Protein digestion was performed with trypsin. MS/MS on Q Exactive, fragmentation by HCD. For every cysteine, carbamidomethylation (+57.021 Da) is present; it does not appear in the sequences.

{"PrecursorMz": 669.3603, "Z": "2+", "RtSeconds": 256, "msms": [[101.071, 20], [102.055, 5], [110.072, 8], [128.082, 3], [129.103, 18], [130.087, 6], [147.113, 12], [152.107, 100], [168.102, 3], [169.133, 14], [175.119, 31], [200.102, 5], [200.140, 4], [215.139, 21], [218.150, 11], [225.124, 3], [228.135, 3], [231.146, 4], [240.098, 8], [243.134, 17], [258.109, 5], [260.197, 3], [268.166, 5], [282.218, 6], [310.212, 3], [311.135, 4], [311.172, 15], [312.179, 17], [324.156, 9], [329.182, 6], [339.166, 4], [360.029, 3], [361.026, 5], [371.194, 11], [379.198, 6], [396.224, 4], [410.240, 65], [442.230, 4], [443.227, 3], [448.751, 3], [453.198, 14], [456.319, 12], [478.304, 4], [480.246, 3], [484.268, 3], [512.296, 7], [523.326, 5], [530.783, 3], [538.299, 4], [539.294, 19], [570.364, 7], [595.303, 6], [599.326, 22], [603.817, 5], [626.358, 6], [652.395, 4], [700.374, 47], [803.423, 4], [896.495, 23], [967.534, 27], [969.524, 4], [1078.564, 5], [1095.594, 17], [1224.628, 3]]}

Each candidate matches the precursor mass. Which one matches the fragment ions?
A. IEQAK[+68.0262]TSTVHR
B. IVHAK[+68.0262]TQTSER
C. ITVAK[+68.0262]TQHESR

A - IEQAK[+68.0262]TSTVHR. Counting the matched b and y ions gives 14 for A, 2 for B and 3 for C.

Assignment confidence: 0.99
What each peak is:
101.071 → immonium Q
102.055 → immonium E
110.072 → immonium H
175.119 → y(1)
200.102 → internal-QA
215.139 → a(2)
225.124 → b(2)-H2O
240.098 → internal-EQ-H2O
243.134 → b(2)
258.109 → internal-EQ
268.166 → internal-AK[+68.0262]
312.179 → y(2)
371.194 → b(3)
396.224 → internal-QAK[+68.0262]
442.230 → b(4)
448.751 → y(7)^2
484.268 → y(8)^2
512.296 → y(4)
539.294 → y(9)-H2O^2
599.326 → y(5)
603.817 → y(10)-H2O^2
700.374 → y(6)
896.495 → y(7)
967.534 → y(8)
1078.564 → y(9)-NH3
1095.594 → y(9)
1224.628 → y(10)